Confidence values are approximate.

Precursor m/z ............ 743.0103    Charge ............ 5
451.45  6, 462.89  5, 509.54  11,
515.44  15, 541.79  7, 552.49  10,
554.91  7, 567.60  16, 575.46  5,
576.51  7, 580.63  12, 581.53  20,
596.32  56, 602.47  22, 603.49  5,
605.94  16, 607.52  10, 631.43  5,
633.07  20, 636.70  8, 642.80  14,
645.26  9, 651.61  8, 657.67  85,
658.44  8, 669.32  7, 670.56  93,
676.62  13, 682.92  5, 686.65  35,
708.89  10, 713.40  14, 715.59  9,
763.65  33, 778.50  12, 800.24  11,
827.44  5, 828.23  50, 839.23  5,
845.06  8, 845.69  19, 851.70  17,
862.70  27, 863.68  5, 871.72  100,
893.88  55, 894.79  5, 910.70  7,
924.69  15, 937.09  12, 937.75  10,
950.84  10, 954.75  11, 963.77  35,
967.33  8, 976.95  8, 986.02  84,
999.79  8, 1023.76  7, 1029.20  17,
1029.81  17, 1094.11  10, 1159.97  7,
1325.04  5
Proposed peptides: {"(tmtpro)-DK(tmtpro)DDQEWESPSPPK(tmtpro)PTVFISGVIAR": "99%"}
Monoisotopic mass: 3710.0137 Da
Precursor mass error: +0.4 ppm
Intensity explained: 67%
Backbone bonds with an ion: 14 of 24
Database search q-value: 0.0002
Protein: Death-associated protein 1 (DAP, P51397)
Residues: 41-65
Protein's organism: Homo sapiens
Residues whose order the peaks leave open: D1-D4, P13-K14, P15-V17, G21-R25
Fragment matches:
515.44  y5
541.79  b4++
580.63  y11++
596.32  y14+++
602.47  y6
603.49  y6 isotope
605.94  b5++
657.67  y16+++
670.56  b6++
686.65  y17+++
715.59  y7
763.65  b7++
828.23  b8++
845.06  y13++
851.70  b14+++
862.70  y8
863.68  y8 isotope
871.72  b9++
893.88  y14++
937.09  y15++
963.77  b11++
986.02  y16++
1029.20  y17++
1094.11  y18++

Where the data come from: Sample species: Homo sapiens. Proteome integral solubility alteration (PISA) thermal stability assays were used to find proteins whose thermostability changes with calcium, across human cell lysate, yeast lysate and mouse mitochondria. In these runs, HEK293T lysates treated with EGTA, calcium, magnesium or calcium plus magnesium were heated over a 42-62 °C gradient, and the soluble fractions were TMTpro-multiplexed and fractionated. Sample details: strain: HEK293T; material: cell lysate, soluble fraction after heating; treatment: thermal gradient 42-62 °C (PISA). Enzyme: trypsin. These are CID spectra acquired on Orbitrap Eclipse. Fragment tolerance: 0.5 m/z.